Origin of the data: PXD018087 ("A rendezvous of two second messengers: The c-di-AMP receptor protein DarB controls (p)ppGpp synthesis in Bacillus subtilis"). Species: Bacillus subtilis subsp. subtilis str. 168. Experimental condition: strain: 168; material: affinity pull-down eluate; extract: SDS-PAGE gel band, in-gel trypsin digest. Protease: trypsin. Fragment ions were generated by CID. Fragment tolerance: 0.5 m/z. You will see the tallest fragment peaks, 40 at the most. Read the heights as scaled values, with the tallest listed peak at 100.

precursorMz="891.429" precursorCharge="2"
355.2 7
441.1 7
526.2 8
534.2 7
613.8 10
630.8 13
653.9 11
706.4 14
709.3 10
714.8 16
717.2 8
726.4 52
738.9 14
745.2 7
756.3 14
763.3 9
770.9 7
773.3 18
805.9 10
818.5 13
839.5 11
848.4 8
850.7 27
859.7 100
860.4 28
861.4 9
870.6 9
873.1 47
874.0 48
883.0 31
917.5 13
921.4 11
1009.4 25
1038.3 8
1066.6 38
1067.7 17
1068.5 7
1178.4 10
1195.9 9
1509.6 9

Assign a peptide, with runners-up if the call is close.
[-17.0265]-QLESM[+15.9949]QGPSVTVNHQK
Probability correct: 0.99

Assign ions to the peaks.
441.1 → b4
526.2 → y4
534.2 → y10++
709.3 → y6-NH3
714.8 → y13++
726.4 → y6
745.2 → a7
756.3 → b7-NH3
773.3 → b7
818.5 → b15++
870.6 → b8
1009.4 → y9
1038.3 → b10-H2O
1066.6 → y10
1067.7 → y10 M+1